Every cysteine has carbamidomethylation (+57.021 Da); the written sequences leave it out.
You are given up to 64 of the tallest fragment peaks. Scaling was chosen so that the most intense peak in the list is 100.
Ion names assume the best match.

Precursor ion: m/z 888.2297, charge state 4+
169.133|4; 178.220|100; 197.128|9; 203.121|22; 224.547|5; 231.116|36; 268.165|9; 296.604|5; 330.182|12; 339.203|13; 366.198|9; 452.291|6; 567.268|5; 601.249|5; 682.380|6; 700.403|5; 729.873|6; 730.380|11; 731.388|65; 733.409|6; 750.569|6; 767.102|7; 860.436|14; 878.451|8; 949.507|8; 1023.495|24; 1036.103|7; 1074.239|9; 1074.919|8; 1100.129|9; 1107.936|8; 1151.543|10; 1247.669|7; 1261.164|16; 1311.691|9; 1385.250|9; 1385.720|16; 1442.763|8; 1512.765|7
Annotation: y6 (731.39) | y6(2+) (366.20) | y7 +E (860.44) | y8 +Y (1023.50) | y9 +Q (1151.54) | y12(2+) +PPI (729.87) | y20(2+) (1261.16) | y21(2+) +T (1311.69) | y27(3+) (1074.24) | b2 +MV (231.12) | b3 +V (330.18) | y9-H2O(2+) (567.27) | a2 (203.12) | int VP-CO (169.13) | int VP (197.13) | int PVA (268.17) | int PIQ (339.20) | y12(2+)+i (730.38)
Peptide call: MVVPVAALFTPLK[GG]ERPDLPPIQYEPVLCSR
Chance of being right: 90%
Next best: nothing close
Modified residues: a diglycine remnant of ubiquitin on K13; Elemental formula: C162H261N41O44S2; Theoretical neutral mass: 3548.8888 Da; Precursor error: +0.3 ppm; Intensity explained: 54%; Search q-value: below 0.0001; Neutral mass: 3548.890 Da; Residues whose order the peaks leave open: M1-V2, P4-F9, P11-L18, P19-I21, P25-R30

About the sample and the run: Source organism: Homo sapiens. Conditions of this sample: strain: HEK293T; material: cells; extract: K-ε-GG ubiquitin remnant peptide enrichment. The digesting enzyme was trypsin. Fragmentation by HCD; spectra measured on Orbitrap Fusion Lumos.